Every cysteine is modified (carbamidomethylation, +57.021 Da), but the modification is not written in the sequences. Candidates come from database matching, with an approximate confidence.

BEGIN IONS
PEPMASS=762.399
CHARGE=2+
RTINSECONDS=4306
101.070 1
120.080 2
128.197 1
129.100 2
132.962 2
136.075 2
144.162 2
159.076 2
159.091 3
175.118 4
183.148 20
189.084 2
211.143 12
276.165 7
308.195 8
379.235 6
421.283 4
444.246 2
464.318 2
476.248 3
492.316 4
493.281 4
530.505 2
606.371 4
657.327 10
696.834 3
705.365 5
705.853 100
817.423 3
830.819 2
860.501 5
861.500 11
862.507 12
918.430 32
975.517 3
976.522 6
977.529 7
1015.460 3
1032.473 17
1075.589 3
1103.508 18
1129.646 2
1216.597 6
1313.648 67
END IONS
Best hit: LPPLANPDGPFETR [0.99]
Modified residues: none
Chemical formula: C69H106N18O21
Monoisotopic mass: 1522.7780 Da
Matched intensity: 77%
From protein: Uncharacterized protein (TGME49_286600, S8FBH9)
Precursor neutral mass: 1522.783 Da
Identified fragments: 175.118 (y1+); 276.165 (y2+); 918.430 (y8+); 1032.473 (y9+); 1103.508 (y10+); 1216.597 (y11+); 1313.648 (y12+); 657.327 (y12++); 705.853 (y13++); 211.143 (b2+); 308.195 (b3+); 421.283 (b4+); 492.316 (b5+); 1015.460 (y9-NH3+); 183.148 (a2+); 379.235 (internal-PPLA); 120.080 (imm(F))

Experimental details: The sample comes from Toxoplasma gondii ME49. The sample: strain: ME49; extract: in-gel tryptic digest. The protein sample was treated with trypsin for digestion. Instrument | Orbitrap Eclipse.